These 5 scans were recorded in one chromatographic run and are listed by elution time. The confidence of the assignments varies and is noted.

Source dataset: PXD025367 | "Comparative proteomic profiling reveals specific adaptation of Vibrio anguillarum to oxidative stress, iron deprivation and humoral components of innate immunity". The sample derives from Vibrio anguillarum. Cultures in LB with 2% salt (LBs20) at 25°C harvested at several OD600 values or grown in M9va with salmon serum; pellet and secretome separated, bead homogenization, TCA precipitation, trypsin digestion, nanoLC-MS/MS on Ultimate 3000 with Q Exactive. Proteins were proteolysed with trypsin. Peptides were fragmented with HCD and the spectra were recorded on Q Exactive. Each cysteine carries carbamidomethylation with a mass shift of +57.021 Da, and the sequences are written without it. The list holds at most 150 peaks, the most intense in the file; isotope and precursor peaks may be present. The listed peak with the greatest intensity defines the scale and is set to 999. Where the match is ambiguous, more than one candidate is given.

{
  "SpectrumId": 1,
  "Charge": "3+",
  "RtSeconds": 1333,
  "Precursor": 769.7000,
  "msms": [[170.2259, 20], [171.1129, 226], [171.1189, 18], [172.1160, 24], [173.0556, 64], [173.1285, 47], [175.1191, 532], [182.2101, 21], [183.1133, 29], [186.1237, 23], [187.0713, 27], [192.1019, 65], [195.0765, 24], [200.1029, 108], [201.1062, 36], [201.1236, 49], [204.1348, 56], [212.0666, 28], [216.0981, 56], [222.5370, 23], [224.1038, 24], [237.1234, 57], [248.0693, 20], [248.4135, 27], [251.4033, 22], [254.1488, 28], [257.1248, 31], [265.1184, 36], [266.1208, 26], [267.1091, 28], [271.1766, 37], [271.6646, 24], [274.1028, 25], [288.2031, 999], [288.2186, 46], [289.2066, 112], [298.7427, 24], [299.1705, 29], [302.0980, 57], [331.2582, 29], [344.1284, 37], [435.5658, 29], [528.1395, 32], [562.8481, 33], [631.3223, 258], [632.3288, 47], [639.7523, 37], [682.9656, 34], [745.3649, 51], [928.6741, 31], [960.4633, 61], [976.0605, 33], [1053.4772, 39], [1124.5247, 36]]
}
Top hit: VAQQFHEGSSIYTNNPMDLR (confidence 90%)
Protein match: Flagellar hook protein FlgE (flgE, A0AAW4BFP8); Precursor neutral mass: 2306.078 Da
What each peak is: y2 288.20, y1 175.12, y5 631.32, b2 171.11, y2 isotope 289.21, internal AQ 200.10, y8 960.46, internal YT-CO 237.12, internal TN 216.10, y6 745.36, internal SI 201.12, y5 isotope 632.33, internal SI-CO 173.13, b10-H2O 1053.48, internal PMD 344.13, a3 271.18, internal YT 265.12, internal AQ isotope 201.11, internal QQ 257.12, internal SI-H2O 183.11, b3 299.17, internal HE 267.11, internal EG 187.07, internal EGS 274.10, b2 isotope 172.12

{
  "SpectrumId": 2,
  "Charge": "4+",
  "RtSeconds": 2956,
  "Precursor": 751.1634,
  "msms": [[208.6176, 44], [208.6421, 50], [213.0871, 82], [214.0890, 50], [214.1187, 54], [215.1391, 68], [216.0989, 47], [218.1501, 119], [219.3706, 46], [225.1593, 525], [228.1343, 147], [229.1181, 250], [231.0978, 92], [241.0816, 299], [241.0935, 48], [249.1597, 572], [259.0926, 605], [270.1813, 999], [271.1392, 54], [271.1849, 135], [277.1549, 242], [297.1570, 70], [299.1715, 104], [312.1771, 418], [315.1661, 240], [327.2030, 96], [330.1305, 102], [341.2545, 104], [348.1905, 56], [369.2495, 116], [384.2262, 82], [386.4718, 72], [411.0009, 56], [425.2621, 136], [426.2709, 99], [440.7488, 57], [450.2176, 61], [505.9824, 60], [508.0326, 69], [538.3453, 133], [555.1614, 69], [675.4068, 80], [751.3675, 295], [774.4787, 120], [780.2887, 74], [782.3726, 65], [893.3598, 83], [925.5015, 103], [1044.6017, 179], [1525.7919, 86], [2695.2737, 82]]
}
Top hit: VAVVGGGNTAVEEALYLSNIAAQVHLIHR (confidence 90%)
Protein match: Thioredoxin reductase (trxB, A0ABD4QUY8); Precursor neutral mass: 3000.624 Da
What each peak is: b3 270.18, y2 312.18, internal LSN 315.17, y9 1044.60, y3 425.26, b3 isotope 271.18, y4 538.35, y6 774.48, b4 369.25, a4 341.25, internal NIA 299.17, b11 925.50, internal EEA 330.13, b5 426.27, internal AVVG 327.20, internal IAAQ 384.23, y5 675.41, internal LSN-H2O 297.16, internal ALY 348.19, internal AAQ 271.14, internal VGG 214.12

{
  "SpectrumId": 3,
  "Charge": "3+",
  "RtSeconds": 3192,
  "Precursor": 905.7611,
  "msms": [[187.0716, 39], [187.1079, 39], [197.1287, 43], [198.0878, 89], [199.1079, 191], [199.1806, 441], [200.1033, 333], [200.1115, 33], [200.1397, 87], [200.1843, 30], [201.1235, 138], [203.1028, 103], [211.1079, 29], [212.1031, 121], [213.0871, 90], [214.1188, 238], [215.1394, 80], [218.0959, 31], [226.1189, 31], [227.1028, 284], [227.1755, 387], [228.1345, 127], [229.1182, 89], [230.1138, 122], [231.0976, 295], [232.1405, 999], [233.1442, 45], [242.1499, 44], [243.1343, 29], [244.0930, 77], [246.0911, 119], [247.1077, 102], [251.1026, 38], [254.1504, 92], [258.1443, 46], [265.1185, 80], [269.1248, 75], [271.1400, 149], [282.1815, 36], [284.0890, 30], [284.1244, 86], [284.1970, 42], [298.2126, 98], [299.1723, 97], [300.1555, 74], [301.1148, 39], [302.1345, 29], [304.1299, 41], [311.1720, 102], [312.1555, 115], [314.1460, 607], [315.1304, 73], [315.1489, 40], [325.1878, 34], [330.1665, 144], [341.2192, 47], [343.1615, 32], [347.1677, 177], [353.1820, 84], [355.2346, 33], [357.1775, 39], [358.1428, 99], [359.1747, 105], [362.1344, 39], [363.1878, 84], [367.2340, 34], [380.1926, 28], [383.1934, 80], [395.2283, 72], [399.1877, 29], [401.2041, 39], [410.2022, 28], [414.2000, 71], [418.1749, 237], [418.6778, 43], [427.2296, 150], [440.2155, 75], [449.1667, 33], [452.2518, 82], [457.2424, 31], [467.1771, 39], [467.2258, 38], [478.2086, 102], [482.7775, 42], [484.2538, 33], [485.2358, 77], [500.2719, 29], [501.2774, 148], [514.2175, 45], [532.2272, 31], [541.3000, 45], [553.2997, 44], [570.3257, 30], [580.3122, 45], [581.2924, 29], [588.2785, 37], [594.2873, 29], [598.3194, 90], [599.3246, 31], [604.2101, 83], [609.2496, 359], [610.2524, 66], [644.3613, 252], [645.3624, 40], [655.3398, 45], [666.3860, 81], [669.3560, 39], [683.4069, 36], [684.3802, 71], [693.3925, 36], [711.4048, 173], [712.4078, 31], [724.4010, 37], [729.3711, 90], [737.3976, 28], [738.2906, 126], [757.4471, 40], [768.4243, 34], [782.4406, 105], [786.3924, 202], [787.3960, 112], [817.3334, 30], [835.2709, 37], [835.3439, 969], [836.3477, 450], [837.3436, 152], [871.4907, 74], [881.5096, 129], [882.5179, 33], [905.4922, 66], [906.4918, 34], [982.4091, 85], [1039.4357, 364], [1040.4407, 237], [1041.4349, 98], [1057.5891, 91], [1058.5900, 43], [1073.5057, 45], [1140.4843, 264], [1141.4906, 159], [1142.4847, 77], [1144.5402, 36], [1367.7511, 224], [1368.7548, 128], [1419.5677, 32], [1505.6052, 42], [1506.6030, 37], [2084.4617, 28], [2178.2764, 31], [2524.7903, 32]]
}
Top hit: LLADQGIAVTEVSDYTGFPEMMDGR (confidence 99%)
Protein match: Bifunctional purine biosynthesis protein PurH (purH, A0ABD4QY43); Precursor neutral mass: 2714.261 Da
What each peak is: y2 232.14, y7 835.34, y7 isotope 836.35, a2 199.18, b2 227.18, y9 1039.44, y5 609.25, y4-NH3++ 231.10, internal PE 227.10, y10 1140.48, y7++ 418.17, y9 isotope 1040.44, internal PE-CO 199.11, y3 347.17, b7 711.40, y10 isotope 1141.49, y7 2nd isotope 837.34, internal VTE 330.17, internal VT 201.12, b9 881.51, y6 738.29, internal VTE-H2O 312.16, b8 782.44, y4 478.21, internal YT-H2O 247.11, internal PEM 358.14, b3 298.21, y9 2nd isotope 1041.43, internal QGI 299.17, b6 598.32, internal EV 229.12, internal VSD-H2O 284.12, y8 982.41, internal PEMMD 604.21, internal YT 265.12, y10 2nd isotope 1142.48, internal DQ 244.09, internal LAD 300.16, internal ADQ 315.13, b4-H2O 395.23, internal DQGI 414.20, y5 isotope 610.25, internal GIAV 341.22, y2 isotope 233.14, b6-H2O 580.31, b5 541.30, internal GIA 242.15, y7++ isotope 418.68, y13 1505.61, internal IAV 284.20, internal AD 187.07, internal VS 187.11, internal DQG 301.11, internal AVTE 401.20, internal SDYT 467.18, y13 isotope 1506.60, a7 683.41, b7-H2O 693.39, internal PE-CO isotope 200.11, b9 isotope 882.52, b6 isotope 599.32, b7 isotope 712.41, y7-H2O 817.33, a6 570.33, internal EV-H2O 211.11, internal VSD 302.13, b6-NH3 581.29

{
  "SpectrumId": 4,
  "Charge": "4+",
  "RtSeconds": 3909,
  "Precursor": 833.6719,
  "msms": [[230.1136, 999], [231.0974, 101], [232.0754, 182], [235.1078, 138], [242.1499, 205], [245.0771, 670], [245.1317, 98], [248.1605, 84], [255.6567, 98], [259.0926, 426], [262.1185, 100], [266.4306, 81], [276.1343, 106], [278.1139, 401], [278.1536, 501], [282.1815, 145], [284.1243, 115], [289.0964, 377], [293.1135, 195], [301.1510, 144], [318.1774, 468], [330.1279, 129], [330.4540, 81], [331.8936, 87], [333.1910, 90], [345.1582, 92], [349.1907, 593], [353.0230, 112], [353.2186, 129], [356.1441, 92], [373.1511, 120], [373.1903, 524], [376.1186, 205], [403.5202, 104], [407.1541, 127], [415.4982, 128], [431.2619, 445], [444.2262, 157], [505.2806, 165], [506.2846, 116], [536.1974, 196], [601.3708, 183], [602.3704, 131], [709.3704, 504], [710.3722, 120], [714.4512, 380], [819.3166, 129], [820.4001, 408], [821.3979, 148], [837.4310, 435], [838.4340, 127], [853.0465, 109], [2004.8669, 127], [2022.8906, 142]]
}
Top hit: LVCAGPEETVVGLHGIGFAVDEMIQGFGVAMK (confidence 60%)
Precursor neutral mass: 3330.658 Da
What each peak is: y3 349.19, b3 373.19, y7 709.37, y2 278.15, y8 837.43, y8-NH3 820.40, internal CAG 289.10, internal DEM 376.12, y5 505.28, b4 444.23, y8-NH3 isotope 821.40, y8 isotope 838.43, y7 isotope 710.37, y5 isotope 506.28, internal GPE 284.12, internal GFA 276.13, internal GFG 262.12, internal PEE 356.14

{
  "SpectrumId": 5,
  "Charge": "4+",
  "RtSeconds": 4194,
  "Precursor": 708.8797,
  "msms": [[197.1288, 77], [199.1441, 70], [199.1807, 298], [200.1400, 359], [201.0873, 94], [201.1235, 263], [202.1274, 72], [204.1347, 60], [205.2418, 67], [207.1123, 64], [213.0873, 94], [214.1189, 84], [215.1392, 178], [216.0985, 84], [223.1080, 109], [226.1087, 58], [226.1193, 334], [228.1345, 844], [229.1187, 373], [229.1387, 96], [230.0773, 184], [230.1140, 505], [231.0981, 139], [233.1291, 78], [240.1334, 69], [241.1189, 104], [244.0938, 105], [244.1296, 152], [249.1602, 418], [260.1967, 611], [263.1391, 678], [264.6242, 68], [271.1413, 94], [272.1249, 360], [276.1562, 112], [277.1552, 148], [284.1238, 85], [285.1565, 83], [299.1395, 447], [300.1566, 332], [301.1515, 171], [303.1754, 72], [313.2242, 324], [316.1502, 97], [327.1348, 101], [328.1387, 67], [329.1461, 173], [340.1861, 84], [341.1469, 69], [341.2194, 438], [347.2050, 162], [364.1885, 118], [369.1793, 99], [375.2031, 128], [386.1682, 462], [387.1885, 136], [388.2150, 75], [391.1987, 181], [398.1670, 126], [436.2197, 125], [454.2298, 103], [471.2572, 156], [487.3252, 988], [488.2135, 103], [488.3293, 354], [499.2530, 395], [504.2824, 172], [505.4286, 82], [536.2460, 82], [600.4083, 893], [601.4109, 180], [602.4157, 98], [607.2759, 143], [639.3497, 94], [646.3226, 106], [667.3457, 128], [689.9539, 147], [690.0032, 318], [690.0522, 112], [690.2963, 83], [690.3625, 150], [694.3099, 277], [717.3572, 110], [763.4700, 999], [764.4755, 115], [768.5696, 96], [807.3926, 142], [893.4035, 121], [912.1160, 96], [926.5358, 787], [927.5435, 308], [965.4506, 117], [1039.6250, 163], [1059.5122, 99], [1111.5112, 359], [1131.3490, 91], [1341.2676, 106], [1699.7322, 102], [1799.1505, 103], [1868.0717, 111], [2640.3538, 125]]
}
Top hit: DGVNLFAGDKYGGLSDLALYYIGGIIK (confidence 90%)
Precursor neutral mass: 2831.490 Da
What each peak is: y7 763.47, y5 487.33, y6 600.41, internal GGL 228.13, y8 926.54, y2 260.20, b4 386.17, internal IGGI 341.22, b5 499.25, b3 272.12, y5 isotope 488.33, internal DLA 300.16, y8 isotope 927.54, internal YGGL 391.20, y6 isotope 601.41, internal GDK 301.15, y9 1039.63, a5 471.26, a3 244.13, internal SDLA 387.19, internal NLF 375.20, y7 isotope 764.48, b7 717.36, b6 646.32, internal AGD 244.09, y6 2nd isotope 602.42, internal LSD 316.15, internal GGL isotope 229.14, internal GVN 271.14